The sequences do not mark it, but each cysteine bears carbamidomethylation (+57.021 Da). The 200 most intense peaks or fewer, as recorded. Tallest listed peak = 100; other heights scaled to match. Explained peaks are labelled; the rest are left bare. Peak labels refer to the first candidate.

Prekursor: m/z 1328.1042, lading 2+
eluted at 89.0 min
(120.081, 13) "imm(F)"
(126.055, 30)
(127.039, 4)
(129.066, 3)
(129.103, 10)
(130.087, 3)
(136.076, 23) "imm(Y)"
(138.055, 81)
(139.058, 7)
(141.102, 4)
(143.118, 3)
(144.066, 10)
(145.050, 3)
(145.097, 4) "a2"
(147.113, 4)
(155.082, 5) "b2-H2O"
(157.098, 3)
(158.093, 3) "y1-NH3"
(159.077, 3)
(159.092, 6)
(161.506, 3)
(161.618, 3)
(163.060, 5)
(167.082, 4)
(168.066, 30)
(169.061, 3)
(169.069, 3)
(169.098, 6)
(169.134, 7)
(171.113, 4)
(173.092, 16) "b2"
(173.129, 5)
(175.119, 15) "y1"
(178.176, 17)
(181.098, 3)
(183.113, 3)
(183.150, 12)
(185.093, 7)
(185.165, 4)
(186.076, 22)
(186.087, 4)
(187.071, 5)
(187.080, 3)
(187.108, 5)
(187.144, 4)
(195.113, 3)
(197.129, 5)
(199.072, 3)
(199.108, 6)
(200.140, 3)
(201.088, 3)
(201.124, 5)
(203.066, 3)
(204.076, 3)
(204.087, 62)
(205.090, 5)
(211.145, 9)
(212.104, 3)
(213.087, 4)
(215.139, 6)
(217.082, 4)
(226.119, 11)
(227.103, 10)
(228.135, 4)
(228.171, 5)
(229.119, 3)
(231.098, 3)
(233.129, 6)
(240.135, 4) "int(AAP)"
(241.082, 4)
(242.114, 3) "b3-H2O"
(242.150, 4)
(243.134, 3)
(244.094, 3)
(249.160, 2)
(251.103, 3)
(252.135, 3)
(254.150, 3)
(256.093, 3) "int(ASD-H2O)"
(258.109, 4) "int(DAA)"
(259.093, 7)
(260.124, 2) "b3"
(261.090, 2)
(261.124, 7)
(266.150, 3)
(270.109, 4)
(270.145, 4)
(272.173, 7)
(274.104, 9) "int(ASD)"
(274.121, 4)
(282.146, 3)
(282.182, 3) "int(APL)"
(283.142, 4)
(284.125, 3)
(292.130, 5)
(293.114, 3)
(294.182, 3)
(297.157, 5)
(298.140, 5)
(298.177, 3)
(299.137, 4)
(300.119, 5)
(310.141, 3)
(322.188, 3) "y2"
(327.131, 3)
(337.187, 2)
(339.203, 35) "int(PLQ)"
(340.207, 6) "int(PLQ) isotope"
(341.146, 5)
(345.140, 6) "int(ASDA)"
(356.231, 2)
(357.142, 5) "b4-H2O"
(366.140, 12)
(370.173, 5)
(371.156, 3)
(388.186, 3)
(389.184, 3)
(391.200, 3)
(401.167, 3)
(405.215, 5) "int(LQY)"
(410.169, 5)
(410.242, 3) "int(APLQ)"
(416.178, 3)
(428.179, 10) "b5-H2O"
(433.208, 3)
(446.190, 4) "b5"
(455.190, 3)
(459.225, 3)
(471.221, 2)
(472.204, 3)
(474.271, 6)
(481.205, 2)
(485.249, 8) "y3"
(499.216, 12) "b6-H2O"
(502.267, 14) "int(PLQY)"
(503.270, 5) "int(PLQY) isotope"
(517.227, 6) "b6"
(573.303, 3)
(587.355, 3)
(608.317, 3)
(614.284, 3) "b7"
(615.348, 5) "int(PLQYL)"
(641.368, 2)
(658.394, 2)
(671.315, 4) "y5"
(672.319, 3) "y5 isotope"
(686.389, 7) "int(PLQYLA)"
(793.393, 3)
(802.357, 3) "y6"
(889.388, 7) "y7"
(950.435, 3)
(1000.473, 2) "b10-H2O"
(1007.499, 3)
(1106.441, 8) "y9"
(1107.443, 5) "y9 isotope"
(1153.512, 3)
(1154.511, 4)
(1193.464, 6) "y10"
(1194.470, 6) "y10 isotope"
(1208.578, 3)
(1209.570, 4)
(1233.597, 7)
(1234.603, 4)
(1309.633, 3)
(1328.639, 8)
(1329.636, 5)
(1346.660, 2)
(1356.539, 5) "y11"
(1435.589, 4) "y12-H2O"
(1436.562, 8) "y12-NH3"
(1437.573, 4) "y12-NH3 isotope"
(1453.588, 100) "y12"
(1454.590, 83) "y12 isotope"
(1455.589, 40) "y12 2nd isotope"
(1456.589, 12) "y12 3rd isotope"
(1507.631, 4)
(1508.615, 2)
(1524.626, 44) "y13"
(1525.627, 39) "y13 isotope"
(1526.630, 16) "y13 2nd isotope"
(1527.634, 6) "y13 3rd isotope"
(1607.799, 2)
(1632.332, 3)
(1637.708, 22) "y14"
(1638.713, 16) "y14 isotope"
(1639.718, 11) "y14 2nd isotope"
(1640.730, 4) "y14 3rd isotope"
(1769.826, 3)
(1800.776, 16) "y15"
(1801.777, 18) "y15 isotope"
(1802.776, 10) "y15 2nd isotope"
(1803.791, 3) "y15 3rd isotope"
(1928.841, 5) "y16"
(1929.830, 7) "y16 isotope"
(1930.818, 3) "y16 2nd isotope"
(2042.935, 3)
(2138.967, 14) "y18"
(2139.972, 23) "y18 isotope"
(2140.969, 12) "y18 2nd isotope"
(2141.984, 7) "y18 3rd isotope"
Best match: TASDAAPLQYLAPYSGCSMGEYFR
P(correct): 99%
Alternatives: none found
Chemical formula: C117H171N29O38S2; Precursor error: +5.9 ppm; Intensity explained: 52%; Measured neutral mass: 2654.194 Da; Specificity: one end was not made by the enzyme; Residues whose order the peaks leave open: T1-A2, D4-A5, G16-C17, G20-E21

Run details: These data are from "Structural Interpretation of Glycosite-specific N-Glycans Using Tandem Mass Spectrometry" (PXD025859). The study develops StrucGP, an algorithm for interpreting site-specific N-glycan structures on intact glycopeptides from tandem mass spectra. Intact glycopeptides from mouse brain, Drosophila cells and a mixture of four standard glycoproteins were analysed, using different combinations of desalting and enrichment columns and exoglycosidase digestions (sialidase, fucosidase, hexosaminidase, galactosidase) to validate the structure assignments. Enzyme: trypsin. MS2 spectra: HCD, acquired on Orbitrap Fusion Lumos.